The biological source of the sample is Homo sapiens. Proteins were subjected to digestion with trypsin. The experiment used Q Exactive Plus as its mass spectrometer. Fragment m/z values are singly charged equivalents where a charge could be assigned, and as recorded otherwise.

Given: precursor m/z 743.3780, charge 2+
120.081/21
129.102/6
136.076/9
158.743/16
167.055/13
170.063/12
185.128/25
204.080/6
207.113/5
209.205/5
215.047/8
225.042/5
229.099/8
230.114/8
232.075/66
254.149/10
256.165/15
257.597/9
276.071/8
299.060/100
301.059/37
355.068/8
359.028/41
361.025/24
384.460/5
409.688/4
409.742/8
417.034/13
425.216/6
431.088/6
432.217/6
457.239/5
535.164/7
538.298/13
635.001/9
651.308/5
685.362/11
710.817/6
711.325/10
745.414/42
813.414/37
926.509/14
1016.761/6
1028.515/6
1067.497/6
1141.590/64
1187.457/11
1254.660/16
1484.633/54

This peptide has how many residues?
Residue count: 12.

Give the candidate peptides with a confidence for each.
AC[Carbamidomethyl]INTLQFLYSR, almost certain, 99%

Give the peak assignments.
425.22 y3, 538.30 y4, 685.36 y5, 813.41 y6, 926.51 y7, 1141.59 y9, 1254.66 y10, 232.08 b2, 204.08 a2, 457.24 NTLQ internal, 120.08 imm. F, 136.08 imm. Y

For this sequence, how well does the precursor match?
The computed m/z is 743.3796; the error is therefore -2.1 ppm.

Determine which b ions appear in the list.
b2.

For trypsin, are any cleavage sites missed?
Missed sites: 0.